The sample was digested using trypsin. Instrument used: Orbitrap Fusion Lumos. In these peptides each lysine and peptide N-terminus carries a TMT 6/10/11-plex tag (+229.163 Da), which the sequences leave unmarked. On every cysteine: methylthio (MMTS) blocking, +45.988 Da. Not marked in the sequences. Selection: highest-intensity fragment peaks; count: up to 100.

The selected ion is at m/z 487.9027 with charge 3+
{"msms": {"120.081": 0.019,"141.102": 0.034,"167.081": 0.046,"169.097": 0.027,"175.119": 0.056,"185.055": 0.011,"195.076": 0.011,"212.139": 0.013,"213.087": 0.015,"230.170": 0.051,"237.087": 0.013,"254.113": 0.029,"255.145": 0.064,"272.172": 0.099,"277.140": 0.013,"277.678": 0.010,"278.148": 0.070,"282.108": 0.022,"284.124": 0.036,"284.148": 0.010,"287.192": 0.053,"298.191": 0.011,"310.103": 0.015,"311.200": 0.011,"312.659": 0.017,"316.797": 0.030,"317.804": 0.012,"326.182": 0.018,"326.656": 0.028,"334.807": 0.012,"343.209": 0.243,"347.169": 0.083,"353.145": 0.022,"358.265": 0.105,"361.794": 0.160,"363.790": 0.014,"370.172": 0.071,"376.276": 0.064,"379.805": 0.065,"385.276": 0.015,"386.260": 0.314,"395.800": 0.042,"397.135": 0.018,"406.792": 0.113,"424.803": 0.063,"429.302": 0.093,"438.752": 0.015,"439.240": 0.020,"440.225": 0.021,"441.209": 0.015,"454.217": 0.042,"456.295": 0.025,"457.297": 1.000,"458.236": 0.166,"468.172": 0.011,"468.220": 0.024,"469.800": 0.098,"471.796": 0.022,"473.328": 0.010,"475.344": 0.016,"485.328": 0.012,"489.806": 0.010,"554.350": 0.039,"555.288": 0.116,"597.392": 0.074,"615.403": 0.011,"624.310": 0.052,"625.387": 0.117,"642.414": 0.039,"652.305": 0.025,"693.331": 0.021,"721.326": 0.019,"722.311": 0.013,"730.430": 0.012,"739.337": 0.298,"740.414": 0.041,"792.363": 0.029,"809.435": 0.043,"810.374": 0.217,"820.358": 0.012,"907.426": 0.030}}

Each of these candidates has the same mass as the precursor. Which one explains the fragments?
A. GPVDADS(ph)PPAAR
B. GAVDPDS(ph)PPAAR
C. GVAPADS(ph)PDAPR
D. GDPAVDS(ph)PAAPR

Answer C: GVAPADS(ph)PDAPR.

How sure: confident, 99%
Peak identities: b3 457.30, b2 386.26, y7-H3PO4 739.34, y3 343.21, y8-H3PO4 810.37, y4 458.24, b5 625.39, y5 555.29, a2 358.27, y2 272.17, a3 429.30, a5 597.39, y7-H3PO4++ 370.17, y5++ 278.15, y2-NH3 255.15, y1 175.12, b1 287.19, y6-H3PO4 624.31, intact tag 230.17, b7-H3PO4 809.44, y9-H3PO4++ 454.22, b6 740.41, b4 554.35, internal PAD 284.12, internal AP-CO 141.10, internal AP 169.10, y4-H2O 440.23, y3-NH3 326.18, y6-H3PO4++ 312.66, internal PD 213.09, y4-NH3 441.21